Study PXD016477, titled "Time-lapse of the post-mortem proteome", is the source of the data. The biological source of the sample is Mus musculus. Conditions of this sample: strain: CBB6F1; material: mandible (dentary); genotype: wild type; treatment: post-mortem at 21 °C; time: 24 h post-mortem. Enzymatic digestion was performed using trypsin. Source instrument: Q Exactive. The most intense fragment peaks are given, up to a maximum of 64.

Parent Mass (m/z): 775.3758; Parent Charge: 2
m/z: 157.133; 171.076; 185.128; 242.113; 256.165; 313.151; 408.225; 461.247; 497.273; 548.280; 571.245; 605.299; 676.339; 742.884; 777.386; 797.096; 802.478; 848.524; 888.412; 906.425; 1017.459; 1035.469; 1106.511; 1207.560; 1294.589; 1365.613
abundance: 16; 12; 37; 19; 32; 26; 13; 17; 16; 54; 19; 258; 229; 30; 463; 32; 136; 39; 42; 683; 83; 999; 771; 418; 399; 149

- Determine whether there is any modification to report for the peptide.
  No, there is none to report.

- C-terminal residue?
  Arginine, written R.

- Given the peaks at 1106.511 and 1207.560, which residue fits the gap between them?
  The gap comes to 101.049. The residue that fits is threonine (T), residue mass 101.048.

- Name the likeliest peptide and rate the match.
  LAASTAEETAGSAQSR (confidence 0.99)

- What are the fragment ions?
  m/z 157.13: a2
m/z 185.13: b2
m/z 256.17: b3
m/z 461.25: y4
m/z 497.27: b6-H2O
m/z 548.28: y5
m/z 605.30: y6
m/z 676.34: y7
m/z 777.39: y8
m/z 888.41: y9-H2O
m/z 906.43: y9
m/z 1017.46: y10-H2O
m/z 1035.47: y10
m/z 1106.51: y11
m/z 1207.56: y12
m/z 1294.59: y13
m/z 1365.61: y14

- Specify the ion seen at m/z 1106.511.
  At m/z 1106.511: y11, corresponding to the last 11 residues (AEETAGSAQSR), charge 1+.